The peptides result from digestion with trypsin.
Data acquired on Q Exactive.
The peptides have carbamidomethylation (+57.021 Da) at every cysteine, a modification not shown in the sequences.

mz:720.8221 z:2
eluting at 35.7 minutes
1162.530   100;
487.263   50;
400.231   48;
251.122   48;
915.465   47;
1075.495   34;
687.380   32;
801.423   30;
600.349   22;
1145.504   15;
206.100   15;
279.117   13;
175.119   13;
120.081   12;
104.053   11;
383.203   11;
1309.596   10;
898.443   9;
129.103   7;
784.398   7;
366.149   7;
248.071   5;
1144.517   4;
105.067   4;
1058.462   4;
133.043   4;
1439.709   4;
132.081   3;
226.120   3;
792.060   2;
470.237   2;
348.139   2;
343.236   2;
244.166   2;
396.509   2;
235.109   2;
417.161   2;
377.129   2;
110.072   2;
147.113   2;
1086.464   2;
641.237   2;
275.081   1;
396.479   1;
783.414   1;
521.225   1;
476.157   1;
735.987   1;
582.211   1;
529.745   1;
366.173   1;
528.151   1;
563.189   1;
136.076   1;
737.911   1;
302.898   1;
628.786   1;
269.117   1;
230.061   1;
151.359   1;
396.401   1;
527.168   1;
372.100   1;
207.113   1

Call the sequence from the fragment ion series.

The precursor at m/z 720.8221 with charge 2+ has a neutral mass of 1439.630 Da.

From a start of water plus a proton (19.018), the y ions read from the C-terminal end:
y1 175.119: +156.101 = R
y3 400.231: +225.112 = perhaps P + Q (order unknown)
y4 487.263: +87.032 = S
y5 600.349: +113.086 = L/I
y6 687.380: +87.031 = S
y7 801.423: +114.043 = N
y8 915.465: +114.042 = N
y9 1075.495: +160.030 = C(+57.02)
y10 1162.530: +87.035 = S
y11 1309.596: +147.066 = F
Spacing between the final y ion and MH+: 131.04 = M

For the b series, read from the N-terminus and start from a proton (1.007):
b2 279.117: +278.110 = perhaps D + Y, or F + M (order unknown)
b3 366.149: +87.032 = S

So far the sequence reads MFSCNNSLS<gap 225.112>R, with masses in place of the unread parts. L is written for L/I.

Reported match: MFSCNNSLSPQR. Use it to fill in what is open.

225.112: PQ, 225.111 by calculation
Its calculated mass is 1439.629 Da, and the precursor gives 1439.630.

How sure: 99%
Fragment ions: {"104.053": "immonium M", "120.081": "immonium F", "133.043": "immonium C(cam)", "175.119": "y1", "207.113": "internal FS-CO", "226.120": "internal PQ", "230.061": "internal SC-H2O", "235.109": "internal FS", "248.071": "internal SC", "251.122": "a2", "275.081": "internal CN", "279.117": "b2", "348.139": "b3-H2O", "366.149": "b3", "383.203": "y3-NH3", "400.231": "y3", "470.237": "y4-NH3", "476.157": "internal SCNN", "487.263": "y4", "600.349": "y5", "687.380": "y6", "783.414": "y7-H2O", "784.398": "y7-NH3", "801.423": "y7", "898.443": "y8-NH3", "915.465": "y8", "1058.462": "y9-NH3", "1075.495": "y9", "1144.517": "y10-H2O", "1145.504": "y10-NH3", "1162.530": "y10", "1309.596": "y11"}